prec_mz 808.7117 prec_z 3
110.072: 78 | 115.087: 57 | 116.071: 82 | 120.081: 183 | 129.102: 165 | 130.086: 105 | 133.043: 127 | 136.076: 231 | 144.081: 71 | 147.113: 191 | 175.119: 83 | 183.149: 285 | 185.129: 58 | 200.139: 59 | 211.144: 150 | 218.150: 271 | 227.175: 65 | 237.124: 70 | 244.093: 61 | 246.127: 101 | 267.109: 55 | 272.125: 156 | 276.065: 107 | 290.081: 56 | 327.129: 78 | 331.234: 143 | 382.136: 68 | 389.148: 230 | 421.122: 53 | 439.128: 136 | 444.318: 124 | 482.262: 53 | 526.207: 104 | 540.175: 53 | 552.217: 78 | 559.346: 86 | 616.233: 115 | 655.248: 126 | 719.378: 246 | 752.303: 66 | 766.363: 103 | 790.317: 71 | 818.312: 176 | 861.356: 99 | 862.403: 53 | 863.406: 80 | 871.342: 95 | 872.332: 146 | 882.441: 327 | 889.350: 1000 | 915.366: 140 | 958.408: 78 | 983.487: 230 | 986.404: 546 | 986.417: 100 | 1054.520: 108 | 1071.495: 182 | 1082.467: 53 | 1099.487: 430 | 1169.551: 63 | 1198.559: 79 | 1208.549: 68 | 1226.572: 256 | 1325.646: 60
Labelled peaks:
imm H: 110.072
y1-H2O+: 129.102
y1-NH3+: 130.086
a1+: 133.043
imm Y: 136.076
y1+: 147.113
internal PI-CO: 183.149
internal IA: 185.129
y2-H2O+: 200.139
internal PI: 211.144
y2+: 218.150
internal LI: 227.175
internal GDA: 244.093
a2+: 246.127
internal HE: 267.109
internal VGD: 272.125
internal C(+57.02)D: 276.065
y3+: 331.234
internal N(+0.98)HE: 382.136
b3+: 389.148
internal YC(+57.02)D: 439.128
y4+: 444.318
internal PIVGD: 482.262
b4+: 526.207
internal TYC(+57.02)D: 540.175
y5+: 559.346
b5+: 655.248
y6+: 719.378
a6+: 790.317
b6+: 818.312
a7+: 861.356
b7-H2O+: 871.342
b7-NH3+: 872.332
y7+: 882.441
b7+: 889.350
a8+: 958.408
y8+: 983.487
b8+: 986.404
y9+: 1054.520
a9+: 1071.495
b9-NH3+: 1082.467
b9+: 1099.487
y10+: 1169.551
b10+: 1198.559
y11+: 1226.572
y12+: 1325.646
Top candidate: C(+57.02)LN(+0.98)HEYAPIVGDATYC(+57.02)DLIAK [good, 95%]
Mods: carbamidomethylation on C1, deamidation on N3 and carbamidomethylation on C16; Monoisotopic mass: 2423.1137 Da; Precursor error: -0.2 ppm; Matched intensity: 83%; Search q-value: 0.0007; From protein: Aspartate aminotransferase (LOC118273610, A0A9R0EP19); Location: 90-110; Protein's organism: Spodoptera frugiperda; Measured neutral mass: 2423.113 Da; Order not fixed by the main ion series: C1-N3

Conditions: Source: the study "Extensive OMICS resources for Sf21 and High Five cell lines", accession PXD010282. The study covers Spodoptera frugiperda and Trichoplusia ni. Sample conditions: strain: Sf21; material: cells; extract: tryptic peptides, high pH reversed-phase prefractionated; method: MaxQuant Andromeda peak list, HCD FTMS. For digestion, trypsin was used. These are deconvoluted peaks, so an ion of higher charge, the precursor included, can appear at its 1+ m/z.